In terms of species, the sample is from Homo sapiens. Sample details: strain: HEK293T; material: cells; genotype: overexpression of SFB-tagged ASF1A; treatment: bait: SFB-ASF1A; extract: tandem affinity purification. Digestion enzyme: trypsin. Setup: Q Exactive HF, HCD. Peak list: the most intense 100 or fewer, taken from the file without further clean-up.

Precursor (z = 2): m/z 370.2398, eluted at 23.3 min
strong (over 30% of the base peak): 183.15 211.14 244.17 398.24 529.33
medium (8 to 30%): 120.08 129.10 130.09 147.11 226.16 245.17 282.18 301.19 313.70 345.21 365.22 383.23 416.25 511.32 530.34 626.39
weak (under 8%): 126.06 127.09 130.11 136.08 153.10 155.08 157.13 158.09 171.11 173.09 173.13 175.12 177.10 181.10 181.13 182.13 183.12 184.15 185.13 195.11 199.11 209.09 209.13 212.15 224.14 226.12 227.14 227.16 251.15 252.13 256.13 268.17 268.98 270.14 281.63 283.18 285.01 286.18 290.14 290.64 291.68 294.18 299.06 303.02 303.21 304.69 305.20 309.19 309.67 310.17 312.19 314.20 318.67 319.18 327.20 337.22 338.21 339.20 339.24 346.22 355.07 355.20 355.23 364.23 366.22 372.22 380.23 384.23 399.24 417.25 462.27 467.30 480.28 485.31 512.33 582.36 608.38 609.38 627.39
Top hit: LPLATPK
Assignment confidence: 99%
Formula: C35H62N8O9 | Share of listed intensity explained: 79% | Backbone bonds with an ion: 6 of 6 | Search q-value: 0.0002 | From protein: Ubinuclein-2 (UBN2, Q6ZU65) | Protein positions: 813-819 | Species: Homo sapiens
Peak labels: 244.17 (y2), 183.15 (a2), 529.33 (y5), 398.24 (y4-H2O), 211.14 (b2), 313.70 (y6++), 129.10 (y1-H2O), 282.18 (int PLA), 226.16 (y2-H2O), 383.23 (int PLAT), 147.11 (y1), 345.21 (y3), 416.25 (y4), 626.39 (y6), 511.32 (y5-H2O), 130.09 (y1-NH3), 245.17 (y2 13C), 530.34 (y5 13C), 314.20 (y6++ 13C), 185.13 (int LA), 399.24 (y4-H2O 13C), 608.38 (y6-H2O), 184.15 (a2 13C), 327.20 (y3-H2O), 173.09 (int AT), 627.39 (y6 13C), 212.15 (b2 13C), 286.18 (int LAT), 384.23 (int PLAT 13C), 512.33 (y5-H2O 13C), 268.17 (int LAT-H2O), 283.18 (int PLA 13C), 252.13 (int ATP-H2O), 199.11 (int TP), 157.13 (int LA-CO), 304.69 (y6-H2O++), 181.10 (int TP-H2O), 346.22 (y3 13C), 417.25 (y4 13C), 270.14 (int ATP), 227.14 (y2-NH3), 171.11 (int TP-CO), 480.28 (int PLATP), 155.08 (int AT-H2O), 227.16 (y2-H2O 13C), 609.38 (y6-H2O 13C), 130.11 (y1-H2O 13C), 305.20 (y6-H2O++ 13C)